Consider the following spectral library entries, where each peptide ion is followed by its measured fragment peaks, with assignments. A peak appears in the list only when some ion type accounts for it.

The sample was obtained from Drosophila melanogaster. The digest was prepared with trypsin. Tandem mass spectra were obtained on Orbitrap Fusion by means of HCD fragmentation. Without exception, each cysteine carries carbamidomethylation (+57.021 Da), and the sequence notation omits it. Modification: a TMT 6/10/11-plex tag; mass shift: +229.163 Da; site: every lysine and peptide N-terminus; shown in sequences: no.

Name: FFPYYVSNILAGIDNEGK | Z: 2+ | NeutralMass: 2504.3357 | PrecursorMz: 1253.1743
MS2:
picco 120.081 int. 87 = immonium F
picco 136.076 int. 121 = immonium Y
picco 202.082 int. 65 = internal SN
picco 230.170 int. 1000 = intact tag
picco 233.128 int. 64 = internal PY-CO
picco 261.124 int. 190 = internal PY
picco 349.243 int. 296 = a1
picco 376.276 int. 224 = y1
picco 377.238 int. 977 = b1
picco 424.187 int. 168 = internal PYY
picco 433.297 int. 375 = y2
picco 496.312 int. 309 = a2
picco 523.256 int. 71 = internal PYYV
picco 524.307 int. 818 = b2
picco 562.340 int. 124 = y3
picco 659.355 int. 67 = y4-NH3
picco 676.382 int. 417 = y4
picco 756.428 int. 164 = a4
picco 784.421 int. 243 = b4
picco 791.408 int. 234 = y5
picco 919.491 int. 188 = a5
picco 947.486 int. 183 = b5
picco 948.490 int. 200 = b5 M+1
picco 961.514 int. 369 = y7
picco 1018.560 int. 53 = a6
picco 1032.552 int. 250 = y8
picco 1046.556 int. 108 = b6
picco 1047.562 int. 118 = b6 M+1
picco 1145.639 int. 354 = y9
picco 1229.619 int. 60 = b8-H2O
picco 1247.627 int. 170 = b8
picco 1360.709 int. 133 = b9
picco 1459.790 int. 147 = y12
Confidence: 99%

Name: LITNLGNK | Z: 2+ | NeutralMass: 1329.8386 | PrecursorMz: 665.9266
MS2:
picco 200.139 int. 12 = internal NL-CO
picco 216.098 int. 23 = internal TN
picco 228.134 int. 13 = internal NL
picco 230.170 int. 1000 = intact tag
picco 311.171 int. 15 = internal ITN-H2O
picco 315.259 int. 283 = a1
picco 329.181 int. 24 = internal ITN
picco 343.254 int. 569 = b1
picco 376.275 int. 165 = y1
picco 428.343 int. 82 = a2
picco 456.338 int. 288 = b2
picco 473.292 int. 27 = y2-NH3
picco 490.318 int. 97 = y2
picco 529.390 int. 25 = a3
picco 530.314 int. 11 = y3-NH3
picco 539.375 int. 24 = b3-H2O
picco 547.340 int. 307 = y3
picco 557.386 int. 165 = b3
picco 643.437 int. 48 = a4
picco 653.418 int. 47 = b4-H2O
picco 656.920 int. 26 = parent-H2O^2
picco 657.412 int. 83 = parent-NH3^2
picco 660.424 int. 168 = y4
picco 671.429 int. 262 = b4
picco 756.516 int. 59 = a5
picco 757.440 int. 30 = y5-NH3
picco 774.467 int. 167 = y5
picco 784.513 int. 127 = b5
picco 841.534 int. 75 = b6
picco 857.502 int. 13 = y6-H2O
picco 858.486 int. 30 = y6-NH3
picco 875.514 int. 327 = y6
picco 927.580 int. 16 = a7
picco 955.577 int. 66 = b7
picco 970.587 int. 15 = y7-H2O
picco 971.572 int. 23 = y7-NH3
picco 988.598 int. 200 = y7
Confidence: 99%

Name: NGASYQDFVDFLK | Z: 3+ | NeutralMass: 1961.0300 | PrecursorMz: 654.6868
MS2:
picco 120.081 int. 1000 = immonium F
picco 136.076 int. 391 = immonium Y
picco 230.169 int. 162 = intact tag
picco 235.107 int. 135 = internal DF-CO
picco 244.092 int. 113 = internal QD
picco 263.102 int. 60 = internal DF
picco 292.129 int. 30 = internal YQ
picco 344.213 int. 56 = b1
picco 376.275 int. 521 = y1
picco 401.234 int. 52 = b2
picco 444.276 int. 59 = a3
picco 472.271 int. 152 = b3
picco 489.358 int. 205 = y2
picco 531.309 int. 42 = a4
picco 541.294 int. 101 = b4-H2O
picco 559.303 int. 395 = b4
picco 636.429 int. 198 = y3
picco 694.373 int. 84 = a5
picco 722.367 int. 159 = b5
picco 751.455 int. 240 = y4
picco 850.426 int. 71 = b6
picco 850.524 int. 39 = y5
picco 948.434 int. 35 = b7-NH3
picco 965.452 int. 381 = b7
picco 966.455 int. 385 = b7 M+1
picco 1112.526 int. 30 = b8
Confidence: 99%

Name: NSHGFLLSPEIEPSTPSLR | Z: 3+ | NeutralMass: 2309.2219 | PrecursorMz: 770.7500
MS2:
picco 110.071 int. 664 = immonium H
picco 120.081 int. 425 = immonium F
picco 157.097 int. 118 = internal SP-CO
picco 175.119 int. 267 = y1
picco 185.092 int. 137 = internal SP
picco 199.107 int. 210 = internal TP
picco 227.103 int. 383 = internal PE
picco 230.170 int. 762 = intact tag
picco 284.656 int. 248 = b3^2
picco 313.166 int. 1000 = b4^2
picco 314.135 int. 132 = internal SPE
picco 379.214 int. 99 = y7^2
picco 386.700 int. 722 = b5^2
picco 431.244 int. 82 = b2
picco 443.242 int. 319 = b6^2
picco 455.262 int. 179 = y4-NH3
picco 472.287 int. 205 = y4
picco 534.294 int. 99 = b8-H2O^2
picco 568.303 int. 98 = b3
picco 625.326 int. 230 = b4
picco 740.395 int. 102 = y7-NH3
picco 744.398 int. 130 = a5
picco 757.421 int. 654 = y7
picco 772.394 int. 272 = b5
picco 885.477 int. 125 = b6
picco 886.469 int. 204 = y8
picco 1225.637 int. 224 = y11
picco 1226.648 int. 325 = y11 M+1
Confidence: 99%

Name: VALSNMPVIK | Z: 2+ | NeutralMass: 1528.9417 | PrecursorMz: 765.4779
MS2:
picco 169.133 int. 52 = internal PV-CO
picco 197.128 int. 67 = internal PV
picco 230.170 int. 1000 = intact tag
picco 301.243 int. 196 = a1
picco 329.238 int. 356 = b1
picco 372.279 int. 42 = a2
picco 376.275 int. 524 = y1
picco 400.276 int. 417 = b2
picco 485.364 int. 80 = a3
picco 489.359 int. 288 = y2
picco 513.359 int. 242 = b3
picco 600.392 int. 215 = b4
picco 685.481 int. 585 = y4
picco 686.440 int. 70 = a5
picco 696.422 int. 63 = b5-H2O
picco 714.434 int. 375 = b5
picco 756.962 int. 52 = parent-NH3^2
picco 816.524 int. 84 = y5
picco 817.477 int. 141 = a6
picco 845.474 int. 376 = b6
picco 942.530 int. 33 = b7
picco 1013.601 int. 39 = a8
picco 1017.593 int. 135 = y7
picco 1041.600 int. 94 = b8
picco 1130.676 int. 46 = y8
picco 1154.680 int. 48 = b9
picco 1201.711 int. 67 = y9
Confidence: 99%